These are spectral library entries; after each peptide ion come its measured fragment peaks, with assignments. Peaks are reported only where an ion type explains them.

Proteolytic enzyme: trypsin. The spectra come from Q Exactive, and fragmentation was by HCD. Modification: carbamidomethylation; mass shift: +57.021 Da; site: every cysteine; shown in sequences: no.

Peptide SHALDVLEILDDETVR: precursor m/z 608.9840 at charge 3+
- 175.119=166 [y1]
- 199.180=134 [int(IL-CO)]
- 201.123=66 [int(TV)]
- 215.139=97 [int(LE-CO)]
- 225.098=144 [b2]
- 227.175=64 [int(IL)]
- 229.118=78 [int(LD)]
- 243.134=98 [int(LE)]
- 274.187=53 [y2]
- 296.135=160 [b3]
- 368.703=38 [b7++]
- 375.235=123 [y3]
- 409.219=86 [b4]
- 433.225=54 [b8++]
- 504.278=245 [y4]
- 506.236=60 [b5-H2O]
- 524.247=279 [b5]
- 595.321=74 [a6]
- 605.304=65 [b6-H2O]
- 619.305=396 [y5]
- 623.315=617 [b6]
- 708.405=37 [a7]
- 716.320=45 [y6-H2O]
- 718.386=43 [b7-H2O]
- 734.331=999 [y6]
- 736.398=297 [b7]
- 837.448=65 [a8]
- 847.416=767 [y7]
- 865.441=695 [b8]
- 960.501=270 [y8]
- 978.526=111 [b9]
- 1071.531=54 [y9-H2O]
- 1089.543=145 [y9]
Reliability: almost certain, 99%

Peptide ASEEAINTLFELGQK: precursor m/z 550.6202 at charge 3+
- 120.081=345 [Imm-F]
- 129.102=441 [y1-H2O]
- 130.086=88 [y1-NH3]
- 131.082=131 [a2]
- 147.113=212 [y1]
- 159.076=179 [b2]
- 215.139=534 [int(TL)]
- 216.098=91 [int(NT)]
- 217.082=91 [int(SE)]
- 243.134=246 [int(EL)]
- 249.123=93 [int(FE-CO)]
- 258.145=107 [y2-NH3]
- 270.108=95 [b3-H2O]
- 277.118=133 [int(FE)]
- 299.171=93 [int(AIN)]
- 330.130=103 [int(EEA)]
- 332.193=305 [y3]
- 346.124=89 [int(SEE)]
- 417.161=140 [b4]
- 445.277=315 [y4]
- 470.189=91 [b5-H2O]
- 488.199=198 [b5]
- 574.320=246 [y5]
- 601.283=114 [b6]
- 721.388=999 [y6]
- 834.472=132 [y7]
- 1031.551=103 [y9-H2O]
Reliability: almost certain, 99%

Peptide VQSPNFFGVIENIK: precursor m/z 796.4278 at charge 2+
- 120.081=999 [Imm-F]
- 129.102=207 [y1-H2O]
- 130.086=119 [y1-NH3]
- 147.113=201 [y1]
- 200.139=103 [a2]
- 211.108=319 [b2-NH3]
- 212.103=380 [int(PN)]
- 216.098=164 [int(QS)]
- 228.134=980 [b2]
- 244.093=128 [int(EN)]
- 315.166=359 [b3]
- 359.171=173 [int(PNF)]
- 374.240=198 [y3]
- 446.205=103 [int(SPNF)]
- 503.282=226 [y4]
- 616.367=345 [y5]
- 639.350=126 [y11++]
- 662.330=98 [int(PNFFGV)]
- 772.456=532 [y7]
- 919.525=433 [y8]
- 1066.593=292 [y9]
- 1180.636=161 [y10]
- 1277.690=501 [y11]
- 1364.725=430 [y12]
Reliability: almost certain, 99%